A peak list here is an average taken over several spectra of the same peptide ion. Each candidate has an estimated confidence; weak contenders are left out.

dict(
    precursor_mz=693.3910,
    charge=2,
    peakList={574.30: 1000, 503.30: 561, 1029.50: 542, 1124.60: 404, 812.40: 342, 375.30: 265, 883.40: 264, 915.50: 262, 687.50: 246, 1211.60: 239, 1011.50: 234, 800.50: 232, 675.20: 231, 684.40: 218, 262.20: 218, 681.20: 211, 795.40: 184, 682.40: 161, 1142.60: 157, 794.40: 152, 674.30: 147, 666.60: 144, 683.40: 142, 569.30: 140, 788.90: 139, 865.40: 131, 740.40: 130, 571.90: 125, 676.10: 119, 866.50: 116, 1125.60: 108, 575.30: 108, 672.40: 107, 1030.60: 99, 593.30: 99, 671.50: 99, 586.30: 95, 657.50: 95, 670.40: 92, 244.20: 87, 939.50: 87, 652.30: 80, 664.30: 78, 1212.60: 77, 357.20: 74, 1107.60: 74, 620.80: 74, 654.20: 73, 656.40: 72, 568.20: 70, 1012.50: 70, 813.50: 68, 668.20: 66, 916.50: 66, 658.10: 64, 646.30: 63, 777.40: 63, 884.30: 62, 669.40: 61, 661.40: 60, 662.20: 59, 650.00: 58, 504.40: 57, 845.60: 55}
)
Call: SGVINDLLAQISR, very strong
Modified residues: none | Chemical formula: C59H104N18O20 | Calculated monoisotopic mass: 1384.7674 Da | Share of listed intensity explained: 69% | Source protein: Eukaryotic translation initiation factor 2 subunit alpha (tif211, P56286) | Stretches of unproven order: G2-V3
Assignments: 244.20 [b3] | 262.20 [y2] | 375.30 [y3] | 503.30 [y4] | 504.40 [y4 M+1] | 568.20 [b6-H2O] | 569.30 [b6-NH3] | 571.90 [y10++] | 574.30 [y5] | 575.30 [y5 M+1] | 586.30 [b6] | 650.00 [y12++] | 670.40 [y6-NH3] | 684.40 [prec-H2O++] | 687.50 [y6] | 794.40 [b8-H2O] | 795.40 [b8-NH3] | 800.50 [y7] | 812.40 [b8] | 813.50 [b8 M+1] | 865.40 [b9-H2O] | 883.40 [b9] | 884.30 [b9 M+1] | 915.50 [y8] | 916.50 [y8 M+1] | 1011.50 [b10] | 1029.50 [y9] | 1030.60 [y9 M+1] | 1107.60 [b11-NH3] | 1124.60 [b11] | 1142.60 [y10] | 1211.60 [b12] | 1212.60 [b12 M+1]

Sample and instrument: The sample material stems from Schizosaccharomyces pombe. Dissociation method: CID. Low-resolution MS/MS; allow 0.5 m/z on fragment masses.